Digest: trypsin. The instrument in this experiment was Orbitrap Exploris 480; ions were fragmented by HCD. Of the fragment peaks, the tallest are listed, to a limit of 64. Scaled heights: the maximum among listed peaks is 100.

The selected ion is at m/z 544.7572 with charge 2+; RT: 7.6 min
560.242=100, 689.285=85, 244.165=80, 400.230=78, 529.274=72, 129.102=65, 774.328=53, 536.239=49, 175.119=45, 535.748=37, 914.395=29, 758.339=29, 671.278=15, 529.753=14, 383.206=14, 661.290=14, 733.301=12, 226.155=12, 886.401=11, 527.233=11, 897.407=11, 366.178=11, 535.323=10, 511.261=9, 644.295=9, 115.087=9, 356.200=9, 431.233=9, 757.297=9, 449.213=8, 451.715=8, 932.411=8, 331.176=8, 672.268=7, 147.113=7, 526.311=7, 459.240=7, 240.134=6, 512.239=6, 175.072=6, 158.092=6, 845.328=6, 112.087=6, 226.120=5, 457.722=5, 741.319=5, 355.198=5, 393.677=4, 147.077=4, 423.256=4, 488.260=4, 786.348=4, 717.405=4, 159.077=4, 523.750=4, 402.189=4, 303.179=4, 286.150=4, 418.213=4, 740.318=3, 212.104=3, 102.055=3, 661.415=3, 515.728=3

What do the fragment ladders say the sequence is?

The precursor ion (m/z 544.7572, charge 2+) has a neutral mass of 1087.500 Da.

The y series goes from the C-terminus, and its starting value is water plus a proton (19.018):
y1 175.119: +156.101 = R
y2 303.179: +128.060 = Q
y3 400.230: +97.051 = P
y4 529.274: +129.044 = E
y5 644.295: +115.021 = D
y6 758.339: +114.044 = N
From: last y ion; to: whole peptide (MH+); difference: 330.17 = a gap, not read here

b ladder, starting at 1.007 for a proton, read from the N-terminus:
b2 175.072: +174.065 = possibly A + C, or S + S
b3 331.176: +156.104 = R
b5 560.242: +229.066 = possibly D + N
b6 689.285: +129.043 = E
b7 786.348: +97.063 = P
b8 914.395: +128.047 = Q
Gap between the last b ion and the whole peptide (MH+, less water): 156.10 = R

Sequence with mass gaps: [174.065]RNDEPQR.

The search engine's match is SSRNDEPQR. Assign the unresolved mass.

SS accounts for the 174.065 gap (calc. 174.064).
Calculated mass 1087.501 Da; observed 1087.500 Da.

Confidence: almost certain, 99%
Marked peaks:
| m/z | ion |
|---|---|
| 175.119 | y1 |
| 303.179 | y2 |
| 400.230 | y3 |
| 529.274 | y4 |
| 644.295 | y5 |
| 758.339 | y6 |
| 457.722 | y7(2+) |
| 175.072 | b2 |
| 331.176 | b3 |
| 560.242 | b5 |
| 689.285 | b6 |
| 786.348 | b7 |
| 393.677 | b7(2+) |
| 914.395 | b8 |
| 158.092 | y1-NH3 |
| 286.150 | y2-NH3 |
| 383.206 | y3-NH3 |
| 511.261 | y4-H2O |
| 512.239 | y4-NH3 |
| 740.318 | y6-H2O |
| 741.319 | y6-NH3 |
| 897.407 | y7-NH3 |
| 449.213 | y7-NH3(2+) |
| 671.278 | b6-H2O |
| 672.268 | b6-NH3 |
| 147.077 | a2 |
| 661.290 | a6 |
| 886.401 | a8 |
| 535.748 | precursor-H2O(2+) |
| 536.239 | precursor-NH3(2+) |
| 226.120 | internal PQ |
| 102.055 | E immonium |
| 112.087 | R-NH3 immonium |